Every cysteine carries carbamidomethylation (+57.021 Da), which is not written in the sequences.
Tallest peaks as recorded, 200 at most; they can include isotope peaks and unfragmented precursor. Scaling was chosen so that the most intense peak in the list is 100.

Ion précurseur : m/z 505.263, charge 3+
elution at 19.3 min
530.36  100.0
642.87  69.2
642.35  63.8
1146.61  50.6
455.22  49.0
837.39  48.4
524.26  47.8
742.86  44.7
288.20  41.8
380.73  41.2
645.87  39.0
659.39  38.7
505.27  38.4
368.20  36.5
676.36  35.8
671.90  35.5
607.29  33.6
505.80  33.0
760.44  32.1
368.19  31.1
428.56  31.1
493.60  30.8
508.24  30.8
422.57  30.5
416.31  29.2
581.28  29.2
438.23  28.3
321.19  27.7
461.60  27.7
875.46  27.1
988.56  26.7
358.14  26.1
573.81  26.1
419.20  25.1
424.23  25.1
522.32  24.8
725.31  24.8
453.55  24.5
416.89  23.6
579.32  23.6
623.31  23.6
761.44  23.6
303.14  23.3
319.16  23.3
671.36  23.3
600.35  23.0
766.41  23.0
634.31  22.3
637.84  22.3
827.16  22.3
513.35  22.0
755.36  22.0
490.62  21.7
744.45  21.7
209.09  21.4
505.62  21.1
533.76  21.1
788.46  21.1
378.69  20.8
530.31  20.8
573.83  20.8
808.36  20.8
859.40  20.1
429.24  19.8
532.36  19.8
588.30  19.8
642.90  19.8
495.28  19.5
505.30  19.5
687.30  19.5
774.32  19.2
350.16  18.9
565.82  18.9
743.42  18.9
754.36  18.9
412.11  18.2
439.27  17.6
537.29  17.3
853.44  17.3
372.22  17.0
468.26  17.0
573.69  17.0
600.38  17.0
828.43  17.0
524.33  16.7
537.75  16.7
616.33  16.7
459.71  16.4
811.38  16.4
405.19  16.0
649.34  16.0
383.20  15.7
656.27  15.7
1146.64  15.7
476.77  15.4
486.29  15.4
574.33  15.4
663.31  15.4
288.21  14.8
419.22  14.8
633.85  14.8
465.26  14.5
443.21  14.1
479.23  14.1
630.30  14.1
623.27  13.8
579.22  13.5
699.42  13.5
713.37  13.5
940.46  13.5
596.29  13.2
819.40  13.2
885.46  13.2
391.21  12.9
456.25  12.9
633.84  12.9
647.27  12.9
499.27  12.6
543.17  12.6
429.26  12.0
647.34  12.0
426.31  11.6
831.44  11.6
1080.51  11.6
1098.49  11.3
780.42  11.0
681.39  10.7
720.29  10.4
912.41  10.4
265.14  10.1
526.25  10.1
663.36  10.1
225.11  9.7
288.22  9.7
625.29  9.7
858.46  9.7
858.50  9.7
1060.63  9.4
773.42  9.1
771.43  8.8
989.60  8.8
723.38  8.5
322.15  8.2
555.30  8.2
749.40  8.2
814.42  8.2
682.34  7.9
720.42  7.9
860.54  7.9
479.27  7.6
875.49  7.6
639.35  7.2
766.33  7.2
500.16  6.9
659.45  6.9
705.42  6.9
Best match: MVHSALDTENKIR
ID confidence: 99%
Other possibilities: -
Modifications: none
Backbone bonds with an ion: 9 of 12
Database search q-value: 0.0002
Precursor neutral mass: 1512.767 Da
Stretches of unproven order: M1-V2, E9-N10, I12-R13
What each peak is:
288.21	y2
321.19	y5-H2O^2
350.16	b3-H2O
380.73	y6^2
416.31	y3
419.20	b8-H2O^2
428.56	y11^3
438.23	y7^2
455.22	b4
499.27	prec-H2O^3
505.27	prec^3
508.24	b5-H2O
526.25	b5
530.31	y9^2
573.81	y10^2
633.84	y11-NH3^2
642.35	y11^2
659.39	y5
743.42	y6-NH3
754.36	b7
760.44	y6
761.44	y6 13C
837.39	b8-H2O
875.46	y7
988.56	y8
1098.49	b10
1146.61	y10

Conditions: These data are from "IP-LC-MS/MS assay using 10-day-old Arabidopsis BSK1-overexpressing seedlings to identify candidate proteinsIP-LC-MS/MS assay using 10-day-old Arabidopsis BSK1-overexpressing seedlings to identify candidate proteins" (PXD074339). Sample origin: Arabidopsis thaliana. The sample: material: seedlings; time: 10 days; extract: anti-GFP immunoprecipitation. Digest: trypsin. Tandem mass spectra were obtained on timsTOF Pro by means of CID fragmentation.